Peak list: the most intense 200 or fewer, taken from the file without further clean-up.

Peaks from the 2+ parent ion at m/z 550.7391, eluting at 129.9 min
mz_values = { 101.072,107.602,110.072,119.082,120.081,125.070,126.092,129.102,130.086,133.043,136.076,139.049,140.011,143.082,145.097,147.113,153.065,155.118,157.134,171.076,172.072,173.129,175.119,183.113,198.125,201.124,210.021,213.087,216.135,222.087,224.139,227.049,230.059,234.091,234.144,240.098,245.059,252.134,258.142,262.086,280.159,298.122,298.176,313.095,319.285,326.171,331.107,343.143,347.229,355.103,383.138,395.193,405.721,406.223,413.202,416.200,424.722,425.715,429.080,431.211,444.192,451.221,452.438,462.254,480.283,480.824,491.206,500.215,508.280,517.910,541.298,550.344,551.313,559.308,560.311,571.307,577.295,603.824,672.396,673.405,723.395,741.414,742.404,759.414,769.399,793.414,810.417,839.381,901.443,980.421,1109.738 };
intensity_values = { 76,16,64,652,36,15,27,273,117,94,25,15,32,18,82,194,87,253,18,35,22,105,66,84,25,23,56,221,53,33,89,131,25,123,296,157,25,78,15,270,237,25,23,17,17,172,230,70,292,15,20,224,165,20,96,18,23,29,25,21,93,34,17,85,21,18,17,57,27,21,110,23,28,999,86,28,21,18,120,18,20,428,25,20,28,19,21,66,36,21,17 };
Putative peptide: TC[+57.0215]S[+79.9663]LPDLSK
Estimated confidence: confident
Calculated mass: 1099.4621 Da
Cleavages seen: 8 of 8
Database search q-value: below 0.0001
Source protein: Serine/threonine-protein kinase Nek1 (NEK1, Q96PY6)
Observed mass: 1099.464 Da
Residues the ladder does not order: none
Explained peaks: 129.102 is y(1)-H2O; 130.086 is y(1)-NH3; 133.043 is immonium C(cam); 147.113 is y(1); 173.129 is internal LS-CO; 183.113 is internal LS-H2O; 201.124 is internal LS; 213.087 is internal PD; 216.135 is y(2)-H2O; 234.091 is a(2); 234.144 is y(2); 262.086 is b(2); 280.159 is y(5)++; 326.171 is internal LPD; 331.107 is b(3)-H3PO4; 347.229 is y(3); 413.202 is internal PDLS; 429.080 is b(3); 444.192 is b(4)-H3PO4; 451.221 is y(8)-H3PO4++; 462.254 is y(4); 491.206 is y(8)-H2O++; 500.215 is y(8)++; 541.298 is y(5)-H2O; 559.308 is y(5); 560.311 is y(5) M+1; 672.396 is y(6); 673.405 is y(6) M+1; 741.414 is y(7)-H3PO4; 839.381 is y(7); 901.443 is y(8)-H3PO4

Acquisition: Taxonomy: Homo sapiens. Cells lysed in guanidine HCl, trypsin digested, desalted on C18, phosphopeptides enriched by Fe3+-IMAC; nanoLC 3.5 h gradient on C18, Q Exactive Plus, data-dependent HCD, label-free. Recorded for this sample: health: multiple myeloma; strain: AMO-1; extract: phosphopeptide enrichment (Fe3+-IMAC). Proteins were proteolysed with trypsin. Tandem mass spectra were obtained on Q Exactive Plus by means of HCD fragmentation.